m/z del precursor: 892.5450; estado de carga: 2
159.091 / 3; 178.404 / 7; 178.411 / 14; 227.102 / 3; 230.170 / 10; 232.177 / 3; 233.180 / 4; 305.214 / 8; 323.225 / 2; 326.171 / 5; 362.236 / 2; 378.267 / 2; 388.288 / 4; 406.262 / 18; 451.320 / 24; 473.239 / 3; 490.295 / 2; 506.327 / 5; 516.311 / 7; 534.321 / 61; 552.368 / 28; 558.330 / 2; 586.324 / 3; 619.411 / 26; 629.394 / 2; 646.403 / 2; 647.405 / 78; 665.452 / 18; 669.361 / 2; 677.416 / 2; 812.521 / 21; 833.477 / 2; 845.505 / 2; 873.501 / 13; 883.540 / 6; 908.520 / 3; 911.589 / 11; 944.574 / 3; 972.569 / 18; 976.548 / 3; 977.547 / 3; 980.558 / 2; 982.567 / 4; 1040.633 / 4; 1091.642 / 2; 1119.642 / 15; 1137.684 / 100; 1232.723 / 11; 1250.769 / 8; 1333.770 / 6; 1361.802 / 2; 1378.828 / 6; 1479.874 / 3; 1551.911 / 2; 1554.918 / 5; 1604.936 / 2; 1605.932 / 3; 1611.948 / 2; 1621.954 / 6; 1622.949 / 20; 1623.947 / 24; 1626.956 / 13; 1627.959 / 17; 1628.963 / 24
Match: (tmtpro)-TQIPEVFLTK(tmtpro) (99%)
Precursor error: +0.8 ppm | Matched intensity: 72% | Backbone bonds with an ion: 9 of 9 | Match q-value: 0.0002 | From protein: Vitamin D-binding protein (GC, Q3MHN5) | Taxon: Bos taurus | Measured neutral mass: 1783.075 Da
Peak labels: {"227.10": "internal PE", "305.21": "whole tag", "326.17": "internal PEV", "378.27": "a1", "406.26": "b1", "451.32": "y1", "473.24": "internal PEVF", "506.33": "a2", "516.31": "b2-18", "534.32": "b2", "552.37": "y2", "586.32": "internal PEVFL", "619.41": "a3", "629.39": "b3-18", "647.41": "b3", "665.45": "y3", "812.52": "y4", "845.51": "a5", "873.50": "b5", "883.54": "parent-18(2+)", "911.59": "y5", "944.57": "a6", "972.57": "b6", "1040.63": "y6", "1091.64": "a7", "1119.64": "b7", "1137.68": "y7", "1232.72": "b8", "1250.77": "y8", "1333.77": "b9", "1361.80": "y9-17", "1378.83": "y9"}

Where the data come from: Organism: Homo sapiens. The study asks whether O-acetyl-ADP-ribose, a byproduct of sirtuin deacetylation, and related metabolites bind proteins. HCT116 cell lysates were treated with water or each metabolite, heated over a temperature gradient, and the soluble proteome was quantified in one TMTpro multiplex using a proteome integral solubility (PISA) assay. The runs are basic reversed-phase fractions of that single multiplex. Experimental condition: strain: HCT116; material: cell lysate; extract: soluble fraction after 48-58 °C heat gradient; multiplexed treatments: water control, O-acetyl-ADP-ribose, ADP-ribose, nicotinamide, NAD, AMP (1 mM each). Digest: trypsin. Fragmentation: HCD; instrument: Orbitrap Fusion Lumos.